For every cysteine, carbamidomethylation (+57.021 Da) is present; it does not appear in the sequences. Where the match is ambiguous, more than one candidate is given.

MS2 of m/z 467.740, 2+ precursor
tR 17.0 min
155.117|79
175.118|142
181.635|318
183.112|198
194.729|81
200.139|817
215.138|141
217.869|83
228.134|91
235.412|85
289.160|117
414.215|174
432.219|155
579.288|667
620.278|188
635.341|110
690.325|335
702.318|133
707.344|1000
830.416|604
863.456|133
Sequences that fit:
1. NLQFQER (98%)
Mods: none
Formula: C40H63N13O13
Calculated mass: 933.4668 Da
Backbone bonds with an ion: 4 of 6
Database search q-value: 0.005
From protein: Outer spore wall assembly protein SHE10 (SHE10, P53075)
Location: 519-525
Taxon: Saccharomyces cerevisiae
Specificity: one end was not made by the enzyme
Order not shown by the fragments: N1-L2, Q5-E6
Annotation: 707.344 y5+, 200.139 a2+, 579.288 y4+, 690.325 y5-NH3+, 432.219 y3+, 175.118 y1+, 228.134 b2+

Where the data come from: In terms of species, the sample is from Saccharomyces cerevisiae. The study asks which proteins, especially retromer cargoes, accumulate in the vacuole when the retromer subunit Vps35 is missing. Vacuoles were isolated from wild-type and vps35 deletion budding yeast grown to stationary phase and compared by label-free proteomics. The sample: strain: BY4741; material: isolated vacuoles; genotype: wild type; time: stationary phase. Digestion of the proteins employed trypsin. Which instrument and fragmentation? Orbitrap Eclipse and HCD.